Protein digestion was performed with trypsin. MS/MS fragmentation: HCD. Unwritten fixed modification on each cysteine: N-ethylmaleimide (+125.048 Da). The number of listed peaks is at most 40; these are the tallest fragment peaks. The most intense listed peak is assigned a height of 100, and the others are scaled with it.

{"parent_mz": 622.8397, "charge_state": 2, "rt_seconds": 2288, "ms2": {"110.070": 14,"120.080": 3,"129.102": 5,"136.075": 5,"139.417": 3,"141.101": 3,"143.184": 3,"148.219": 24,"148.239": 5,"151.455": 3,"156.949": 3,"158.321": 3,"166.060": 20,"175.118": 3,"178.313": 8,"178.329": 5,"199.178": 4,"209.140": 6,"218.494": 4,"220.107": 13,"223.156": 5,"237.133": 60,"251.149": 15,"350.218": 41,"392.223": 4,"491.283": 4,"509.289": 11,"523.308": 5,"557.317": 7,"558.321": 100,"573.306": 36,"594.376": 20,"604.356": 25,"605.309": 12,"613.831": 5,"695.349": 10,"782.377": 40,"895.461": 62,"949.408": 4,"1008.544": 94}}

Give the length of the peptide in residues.
Residues: 11.

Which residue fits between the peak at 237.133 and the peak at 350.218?
Peak-to-peak difference 113.085; matches leucine or isoleucine (L/I), residue mass 113.084.

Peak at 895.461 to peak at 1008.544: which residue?
Delta = 113.083; match: leucine or isoleucine (L/I) (residue mass 113.084).

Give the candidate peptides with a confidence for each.
VHLLSAYQASR [confident, 99%]

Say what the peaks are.
110.070 [imm H], 136.075 [imm Y], 175.118 [y1], 209.140 [a2], 223.156 [internal-HL-CO], 237.133 [b2], 251.149 [internal-HL], 350.218 [b3], 573.306 [y10 2+], 613.831 [precursor-H2O 2+], 695.349 [y6], 782.377 [y7], 895.461 [y8], 1008.544 [y9]

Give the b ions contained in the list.
b2 and b3.